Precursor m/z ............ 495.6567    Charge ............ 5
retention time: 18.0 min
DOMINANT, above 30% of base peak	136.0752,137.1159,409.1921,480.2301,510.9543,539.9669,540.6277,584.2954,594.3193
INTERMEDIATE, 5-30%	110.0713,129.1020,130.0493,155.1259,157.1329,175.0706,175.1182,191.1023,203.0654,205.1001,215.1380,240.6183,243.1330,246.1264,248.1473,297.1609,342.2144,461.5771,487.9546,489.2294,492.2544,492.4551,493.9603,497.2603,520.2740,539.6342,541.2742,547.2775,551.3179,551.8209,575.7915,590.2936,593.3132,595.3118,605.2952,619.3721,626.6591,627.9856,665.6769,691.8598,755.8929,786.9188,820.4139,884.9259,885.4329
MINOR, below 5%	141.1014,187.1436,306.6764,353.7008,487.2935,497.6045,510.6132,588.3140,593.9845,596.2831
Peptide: RDHALLEEQSKQQSNEHLRR - high
Mods: none
Chemical formula: C101H168N38O35
Explained intensity: 36%
Bonds covered: 11 of 19
From protein: Alpha-actinin-4 (ACTN4, O43707)
Protein's organism: Homo sapiens
Stretches of unproven order: R1-H3, Q13-R19
Matched peaks: Imm-H at 110.07, y1 at 175.12, b3++ at 205.10, b4++ at 240.62, b5++ at 297.16, b6++ at 353.70, b3 at 409.19, y11+++ at 461.58, b4 at 480.23, precursor-NH3^5 at 492.25, precursor-NH3^5 13C at 492.46, y8++ at 520.27, y13+++ at 547.28, y9-NH3++ at 575.79, y9++ at 584.30, b10++ at 590.29, b5 at 593.31, y15+++ at 627.99, y16+++ at 665.68, y11++ at 691.86, y12++ at 755.89, y13++ at 820.41, y14++ at 884.93, y14++ 13C at 885.43

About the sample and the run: This sample is of Homo sapiens origin. Conditions of this sample: extract: whole proteome; method: triplex SILAC (light/medium/heavy), basic reversed-phase fractionation, Q Exactive; silac mix: light lenalidomide 1 uM, medium lenalidomide 10 uM, heavy DMSO; fraction: 15. Proteins were proteolysed with trypsin. Precursor fragmentation: HCD.